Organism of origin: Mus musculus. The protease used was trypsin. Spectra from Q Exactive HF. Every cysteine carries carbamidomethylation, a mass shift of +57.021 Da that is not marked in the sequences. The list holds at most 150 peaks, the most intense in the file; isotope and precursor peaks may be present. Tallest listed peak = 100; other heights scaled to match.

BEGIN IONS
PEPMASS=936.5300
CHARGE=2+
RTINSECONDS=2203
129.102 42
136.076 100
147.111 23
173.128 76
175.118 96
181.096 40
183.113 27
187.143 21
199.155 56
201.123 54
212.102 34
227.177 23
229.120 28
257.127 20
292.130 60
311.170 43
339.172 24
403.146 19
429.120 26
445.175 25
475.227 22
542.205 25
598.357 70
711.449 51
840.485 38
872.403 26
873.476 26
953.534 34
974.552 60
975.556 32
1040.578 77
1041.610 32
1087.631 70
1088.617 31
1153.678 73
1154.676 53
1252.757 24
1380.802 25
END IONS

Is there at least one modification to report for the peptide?
No, nothing to report.

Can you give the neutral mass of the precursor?
The value is 1871.045 Da, the product of (m/z − 1.00728) and 2.

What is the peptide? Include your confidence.
TVYQQVLSLELPNVLR, 0.99

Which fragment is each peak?
175.118 -> y1; 598.357 -> y5; 711.449 -> y6; 840.485 -> y7; 1153.678 -> y10; 1252.757 -> y11; 1380.802 -> y12; 201.123 -> b2; 183.113 -> b2-H2O; 475.227 -> b4-NH3; 173.128 -> a2; 212.102 -> int(PN); 311.170 -> int(PNV); 136.076 -> Imm-Y; 1154.676 -> y10 iso1

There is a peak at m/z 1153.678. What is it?
Peak at m/z 1153.678, assigned y10: the last 10 residues (LSLELPNVLR), charge 1+.

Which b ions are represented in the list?
b2.

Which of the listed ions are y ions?
y1, y5, y6, y7, y10, y11 and y12.